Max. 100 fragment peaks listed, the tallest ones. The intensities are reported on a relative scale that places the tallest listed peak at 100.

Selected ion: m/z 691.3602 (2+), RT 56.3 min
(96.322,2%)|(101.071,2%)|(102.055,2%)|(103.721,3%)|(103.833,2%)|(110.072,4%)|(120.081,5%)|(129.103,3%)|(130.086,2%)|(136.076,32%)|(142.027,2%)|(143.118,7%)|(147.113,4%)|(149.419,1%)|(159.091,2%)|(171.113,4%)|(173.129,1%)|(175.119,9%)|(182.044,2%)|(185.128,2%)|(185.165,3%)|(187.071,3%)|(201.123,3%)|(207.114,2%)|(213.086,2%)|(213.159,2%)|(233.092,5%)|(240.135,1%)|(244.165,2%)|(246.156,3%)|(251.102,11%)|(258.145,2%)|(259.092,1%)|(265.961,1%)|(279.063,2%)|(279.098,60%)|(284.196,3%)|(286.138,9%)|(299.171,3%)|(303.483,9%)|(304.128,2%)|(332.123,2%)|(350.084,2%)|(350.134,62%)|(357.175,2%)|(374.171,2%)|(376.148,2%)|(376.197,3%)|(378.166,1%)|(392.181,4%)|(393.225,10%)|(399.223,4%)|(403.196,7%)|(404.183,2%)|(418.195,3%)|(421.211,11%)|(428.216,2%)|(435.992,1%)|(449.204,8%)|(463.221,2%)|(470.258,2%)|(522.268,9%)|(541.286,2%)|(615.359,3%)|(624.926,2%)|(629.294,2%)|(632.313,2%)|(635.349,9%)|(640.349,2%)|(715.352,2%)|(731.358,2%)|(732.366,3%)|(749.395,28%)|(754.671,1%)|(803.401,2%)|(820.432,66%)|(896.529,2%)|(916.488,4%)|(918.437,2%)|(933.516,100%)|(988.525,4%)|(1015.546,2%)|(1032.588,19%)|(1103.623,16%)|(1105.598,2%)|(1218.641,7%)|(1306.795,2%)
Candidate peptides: {"YDAVLANLEFAR": "very high"}
Formula: C63H96N16O19 | Precursor mass error: +1.5 ppm | Share of listed intensity explained: 82% | Bond coverage: 11 of 11 | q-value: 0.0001 | From protein: Caprin homolog (Capr, Q9I7D3) | Observed mass: 1380.706 Da
Fragment matches: 933.516 (y8), 820.432 (y7), 350.134 (b3), 279.098 (b2), 136.076 (immonium Y), 749.395 (y6), 1032.588 (y9), 1103.623 (y10), 251.102 (a2), 421.211 (a4), 393.225 (y3), 522.268 (y4), 286.138 (internal DAV), 635.349 (y5), 175.119 (y1), 449.204 (b4), 143.118 (internal AV-CO), 1218.641 (y11), 120.081 (immonium F), 171.113 (internal AV), 916.488 (y8-NH3), 399.223 (internal DAVL), 376.197 (y3-NH3), 732.366 (y6-NH3), 284.196 (internal AVL), 299.171 (internal LAN), 246.156 (y2), 187.071 (internal DA), 185.165 (internal VL-CO), 357.175 (internal NLE), 332.123 (b3-H2O), 185.128 (internal LA), 102.055 (immonium E), 803.401 (y7-NH3), 428.216 (internal ANLE), 213.159 (internal VL)

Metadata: Taxonomy: Drosophila melanogaster. Experimental condition: material: cultured cells; medium: Schneider's Drosophila medium; time: 48 h. Proteolytic enzyme: trypsin. Instrument used: Q Exactive HF. Fragmentation used: HCD.